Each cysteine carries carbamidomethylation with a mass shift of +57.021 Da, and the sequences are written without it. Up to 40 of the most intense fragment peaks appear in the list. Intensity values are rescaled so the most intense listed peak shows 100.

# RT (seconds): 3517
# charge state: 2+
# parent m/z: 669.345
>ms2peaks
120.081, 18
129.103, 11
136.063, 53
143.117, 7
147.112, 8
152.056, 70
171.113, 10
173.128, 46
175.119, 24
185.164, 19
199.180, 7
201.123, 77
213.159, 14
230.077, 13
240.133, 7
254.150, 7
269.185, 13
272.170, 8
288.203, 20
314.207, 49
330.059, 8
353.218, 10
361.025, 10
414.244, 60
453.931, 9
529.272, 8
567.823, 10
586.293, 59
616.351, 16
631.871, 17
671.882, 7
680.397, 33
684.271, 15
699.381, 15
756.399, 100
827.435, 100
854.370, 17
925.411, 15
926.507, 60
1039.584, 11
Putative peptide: SLIVAGLGDGS(ph)IR (prob. 99%)
Modified residues: phosphorylation on S11
Molecular formula: C54H97N16O21P
From protein: Regulatory-associated protein of mTOR (RPTOR, Q8N122)
Residues: 1179-1191
Measured neutral mass: 1336.675 Da
Order taken from the database: S1-L2, G6-L7, G8-S11
Interpreted peaks: 143.12 [int. VA-28]; 171.11 [int. VA]; 173.13 [a2]; 175.12 [y1]; 185.16 [int. IV-28]; 201.12 [b2]; 213.16 [int. IV]; 230.08 [int. GDG]; 288.20 [y2]; 314.21 [b3]; 414.24 [y4-98]; 529.27 [y5-98]; 586.29 [y6-98]; 684.27 [y6]; 699.38 [y7-98]; 756.40 [y8-98]; 827.44 [y9-98]; 854.37 [y8]; 925.41 [y9]; 926.51 [y10-98]; 1039.58 [y11-98]

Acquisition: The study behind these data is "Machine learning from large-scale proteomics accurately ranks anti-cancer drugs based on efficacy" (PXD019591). The origin of the sample is Homo sapiens. The sample: material: cancer cell line. The protease here was trypsin. These spectra were measured on Q Exactive Plus.